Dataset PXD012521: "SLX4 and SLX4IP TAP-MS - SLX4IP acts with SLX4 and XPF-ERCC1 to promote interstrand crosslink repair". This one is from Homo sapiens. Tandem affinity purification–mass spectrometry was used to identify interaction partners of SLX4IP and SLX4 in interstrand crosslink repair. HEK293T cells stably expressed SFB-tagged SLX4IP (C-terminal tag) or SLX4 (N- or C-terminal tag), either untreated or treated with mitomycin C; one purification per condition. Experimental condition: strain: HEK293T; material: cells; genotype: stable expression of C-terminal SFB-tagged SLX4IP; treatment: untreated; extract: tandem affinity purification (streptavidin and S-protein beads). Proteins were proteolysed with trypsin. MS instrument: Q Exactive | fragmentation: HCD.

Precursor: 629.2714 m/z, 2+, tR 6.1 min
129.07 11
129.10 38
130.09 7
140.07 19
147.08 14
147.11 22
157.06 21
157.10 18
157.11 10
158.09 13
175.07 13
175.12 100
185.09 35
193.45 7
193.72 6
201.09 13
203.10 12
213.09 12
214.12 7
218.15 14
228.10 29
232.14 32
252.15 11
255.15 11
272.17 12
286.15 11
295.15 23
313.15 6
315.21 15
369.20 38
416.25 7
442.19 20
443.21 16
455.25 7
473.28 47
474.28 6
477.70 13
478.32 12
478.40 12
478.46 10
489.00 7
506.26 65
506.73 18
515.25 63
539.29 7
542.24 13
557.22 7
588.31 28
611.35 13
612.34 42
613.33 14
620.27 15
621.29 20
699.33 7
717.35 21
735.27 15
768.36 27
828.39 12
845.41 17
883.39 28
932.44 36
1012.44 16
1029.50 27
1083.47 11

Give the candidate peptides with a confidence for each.
SSAEDFDHHGR (99%)

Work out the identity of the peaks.
y1+ 175.12, y4+ 506.26, y3+ 369.20, y2+ 232.14, b3-H2O+ 228.10, y7+ 883.39, y6+ 768.36, b2-H2O+ 157.06, y5+ 621.29, y7++ 442.19, y8+ 1012.44, precursor-H2O++ 620.27, a2+ 147.08, y9++ 542.24, b2+ 175.07, y1-NH3+ 158.09, y9+ 1083.47, y1-H2O+ 157.11